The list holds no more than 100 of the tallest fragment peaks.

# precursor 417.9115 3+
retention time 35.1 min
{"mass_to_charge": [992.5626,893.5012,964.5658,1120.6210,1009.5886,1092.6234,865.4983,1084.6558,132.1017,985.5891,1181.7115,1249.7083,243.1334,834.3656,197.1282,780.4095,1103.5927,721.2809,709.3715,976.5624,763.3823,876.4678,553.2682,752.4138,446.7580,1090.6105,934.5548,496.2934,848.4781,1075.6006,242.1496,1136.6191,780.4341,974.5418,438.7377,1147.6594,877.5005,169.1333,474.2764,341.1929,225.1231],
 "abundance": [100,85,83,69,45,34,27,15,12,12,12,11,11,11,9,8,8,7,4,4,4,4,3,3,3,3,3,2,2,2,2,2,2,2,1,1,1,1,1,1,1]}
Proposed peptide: SPRPDRALVQL
Certainty: near certain, 99%
Lower-ranked matches: nothing close
PTMs: none | Formula: C54H94N18O16 | Calculated mass: 1250.7095 Da | Precursor mass error: +2.5 ppm | Source protein: Protein mono-ADP-ribosyltransferase PARP10 (PARP10, Q53GL7) | Precursor neutral mass: 1250.713 Da
Labelled peaks: 132.1017 y1, 341.1929 b3, 553.2682 b5, 709.3715 b6, 780.4095 b7, 893.5012 b8, 992.5626 b9, 1120.6210 b10, 242.1496 y2-H2O, 243.1334 y2-NH3, 1147.6594 y10-NH3, 763.3823 b7-NH3, 876.4678 b8-NH3, 438.7377 b8-NH3²⁺, 1103.5927 b10-NH3, 752.4138 a7, 865.4983 a8, 964.5658 a9, 1092.6234 a10

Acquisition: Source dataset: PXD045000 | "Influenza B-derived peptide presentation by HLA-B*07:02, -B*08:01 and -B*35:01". Sample: Homo sapiens. Sample conditions: strain: C1R.B*07:02; material: B-lymphoblastoid cells; genotype: transfected with HLA-B*07:02; treatment: uninfected; extract: HLA class I peptides immunopurified with W6/32 antibody; fraction: pool 8. Digestion enzyme: none used. The instrument used was Q Exactive.